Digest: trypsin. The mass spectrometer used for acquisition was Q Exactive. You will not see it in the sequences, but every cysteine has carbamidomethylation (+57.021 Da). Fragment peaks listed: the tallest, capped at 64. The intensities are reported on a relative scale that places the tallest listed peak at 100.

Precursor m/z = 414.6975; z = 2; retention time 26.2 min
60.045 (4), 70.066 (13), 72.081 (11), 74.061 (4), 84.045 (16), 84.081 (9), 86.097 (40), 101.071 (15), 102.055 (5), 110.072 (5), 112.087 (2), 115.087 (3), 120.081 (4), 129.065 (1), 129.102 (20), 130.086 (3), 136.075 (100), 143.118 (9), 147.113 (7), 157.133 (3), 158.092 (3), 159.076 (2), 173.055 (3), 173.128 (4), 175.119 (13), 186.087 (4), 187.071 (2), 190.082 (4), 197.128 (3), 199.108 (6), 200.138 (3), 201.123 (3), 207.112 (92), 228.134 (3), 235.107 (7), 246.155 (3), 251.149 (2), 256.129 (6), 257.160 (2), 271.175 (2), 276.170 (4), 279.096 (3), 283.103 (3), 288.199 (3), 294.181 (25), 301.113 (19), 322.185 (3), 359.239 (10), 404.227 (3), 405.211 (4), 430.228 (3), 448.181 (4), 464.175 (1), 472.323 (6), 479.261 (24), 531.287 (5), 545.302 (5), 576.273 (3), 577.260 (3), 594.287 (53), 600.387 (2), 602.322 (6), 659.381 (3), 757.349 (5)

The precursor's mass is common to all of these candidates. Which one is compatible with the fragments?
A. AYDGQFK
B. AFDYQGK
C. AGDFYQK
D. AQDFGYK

A, which is AYDGQFK. Matched b and y ions: 6 for A, 2 for B, 3 for C and 2 for D.

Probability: 99%
Peak labels:
136.075 imm. Y
207.112 a2
594.287 y5
294.181 y2
479.261 y4
129.102 y1-H2O
301.113 int(DGQ)
84.045 imm. Q-NH3
101.071 imm. Q
84.081 imm. K-NH3
147.113 y1
235.107 b2
757.349 y6
120.081 imm. F
186.087 int(GQ)
405.211 y3-NH3
448.181 int(DGQF)
276.170 y2-H2O
173.055 int(DG)
279.096 int(YD)
158.092 int(GQ-CO)
576.273 y5-H2O
404.227 y3-H2O
130.086 y1-NH3
577.260 y5-NH3
464.175 int(YDGQ)